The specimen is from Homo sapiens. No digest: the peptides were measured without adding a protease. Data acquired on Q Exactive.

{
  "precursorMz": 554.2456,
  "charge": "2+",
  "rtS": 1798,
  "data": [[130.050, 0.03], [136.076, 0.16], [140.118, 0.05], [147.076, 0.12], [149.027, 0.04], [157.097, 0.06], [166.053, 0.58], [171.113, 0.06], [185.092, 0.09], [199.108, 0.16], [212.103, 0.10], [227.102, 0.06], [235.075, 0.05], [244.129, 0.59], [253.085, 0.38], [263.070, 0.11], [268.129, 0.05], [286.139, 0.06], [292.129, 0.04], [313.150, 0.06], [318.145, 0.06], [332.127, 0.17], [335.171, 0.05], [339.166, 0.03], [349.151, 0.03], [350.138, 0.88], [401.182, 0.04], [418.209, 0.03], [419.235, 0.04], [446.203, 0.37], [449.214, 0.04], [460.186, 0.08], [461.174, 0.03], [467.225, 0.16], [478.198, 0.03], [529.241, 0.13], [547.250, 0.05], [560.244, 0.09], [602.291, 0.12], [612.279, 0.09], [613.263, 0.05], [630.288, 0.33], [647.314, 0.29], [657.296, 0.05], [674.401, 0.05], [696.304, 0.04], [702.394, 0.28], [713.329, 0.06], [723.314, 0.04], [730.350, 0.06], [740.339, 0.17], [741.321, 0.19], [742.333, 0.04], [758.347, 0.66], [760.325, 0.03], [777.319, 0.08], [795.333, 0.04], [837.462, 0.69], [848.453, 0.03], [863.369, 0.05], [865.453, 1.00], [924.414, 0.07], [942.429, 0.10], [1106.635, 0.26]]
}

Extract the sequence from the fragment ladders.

For the precursor at m/z 554.2456 in charge state 2+, the neutral mass is 1106.477 Da.

y ladder as read from the C-terminus, with water plus a proton (19.018) as the base:
y1 166.053: +147.035 = M(+15.99)
y2 253.085: +87.032 = S
y3 350.138: +97.053 = P
y4 478.198: +128.060 = Q
y? 795.333: +317.135 = a gap that could be M + W
Interval from the last y ion to the full peptide (MH+): 312.15 = a gap of unknown composition

Start at 1.007 (a proton) and follow the b series from the N-terminus:
b2 199.108: +198.101 = a gap that could be P + T
b3 313.150: +114.042 = N
b5 467.225: +154.075 = a gap that could be G + P
b6 630.288: +163.063 = Y
b7 758.347: +128.059 = Q
b9 942.429: +184.082 = a gap that could be P + S
From the final b ion to the full peptide (MH+, water subtracted): 147.04 = M(+15.99)

Together the steps give [198.101]N[154.075]YQPSM[Oxidation], with each open stretch written as its mass.

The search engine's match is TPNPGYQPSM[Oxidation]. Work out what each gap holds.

198.101 Da is TP, whose residues add up to 198.100.
154.075 Da is PG, whose residues add up to 154.074.
Its calculated mass is 1106.470 Da, and the precursor gives 1106.477.

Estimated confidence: high, 99%
Peak annotations: immonium Y (136.076) | int(PS-CO) (157.097) | y1 (166.053) | a2 (171.113) | int(PS) (185.092) | b2 (199.108) | int(PN) (212.103) | y2-H2O (235.075) | y2 (253.085) | y3-CH4SO (286.139) | int(YQ) (292.129) | b3 (313.150) | int(PGY) (318.145) | y3-H2O (332.127) | int(GYQ) (349.151) | y3 (350.138) | int(PGYQ) (446.203) | b5-H2O (449.214) | y4-H2O (460.186) | y4-NH3 (461.174) | b5 (467.225) | y4 (478.198) | int(PNPGY) (529.241) | a6 (602.291) | b6-H2O (612.279) | b6-NH3 (613.263) | b6 (630.288) | int(PNPGYQ) (657.296) | a7 (730.350) | b7-H2O (740.339) | b7-NH3 (741.321) | b7 (758.347) | y7-H2O (777.319) | y7 (795.333) | b9-H2O (924.414) | b9 (942.429)